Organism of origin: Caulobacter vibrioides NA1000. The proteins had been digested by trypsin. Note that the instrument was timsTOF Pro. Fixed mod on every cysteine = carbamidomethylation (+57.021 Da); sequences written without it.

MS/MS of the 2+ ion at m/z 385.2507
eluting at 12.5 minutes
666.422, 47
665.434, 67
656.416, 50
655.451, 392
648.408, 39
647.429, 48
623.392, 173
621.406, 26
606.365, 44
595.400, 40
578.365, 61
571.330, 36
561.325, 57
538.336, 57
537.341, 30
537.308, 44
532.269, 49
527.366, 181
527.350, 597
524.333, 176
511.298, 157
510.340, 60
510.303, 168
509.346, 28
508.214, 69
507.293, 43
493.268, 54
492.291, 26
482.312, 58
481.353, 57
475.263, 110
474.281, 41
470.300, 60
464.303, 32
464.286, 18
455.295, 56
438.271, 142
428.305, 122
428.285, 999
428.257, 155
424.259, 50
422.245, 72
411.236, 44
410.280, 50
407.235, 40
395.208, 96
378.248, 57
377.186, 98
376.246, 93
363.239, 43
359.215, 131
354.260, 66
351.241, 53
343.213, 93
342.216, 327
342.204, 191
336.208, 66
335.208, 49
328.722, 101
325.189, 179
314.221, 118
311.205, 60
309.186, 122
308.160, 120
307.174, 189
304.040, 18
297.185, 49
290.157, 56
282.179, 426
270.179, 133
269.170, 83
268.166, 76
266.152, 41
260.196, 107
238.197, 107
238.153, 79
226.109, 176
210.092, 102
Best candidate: NKVPALK
Confidence in the match: fairly high, 95%
Chemical formula: C35H64N10O9
Calculated monoisotopic mass: 768.4858 Da
Mass error: +1.4 ppm
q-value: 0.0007
Organism: Caulobacter vibrioides
Neutral mass: 768.487 Da
Residues the ladder does not order: P4-A5
Peak assignments:
260.20  y2
268.17  VPA internal
282.18  PAL internal
314.22  a3
325.19  b3-17
342.22  b3
376.25  precursor-18^2+
410.28  y4-18
422.25  b4-17
428.29  y4
482.31  a5
492.29  b5-18
493.27  b5-17
510.30  b5
527.35  y5
606.37  b6-17
623.39  b6
655.45  y6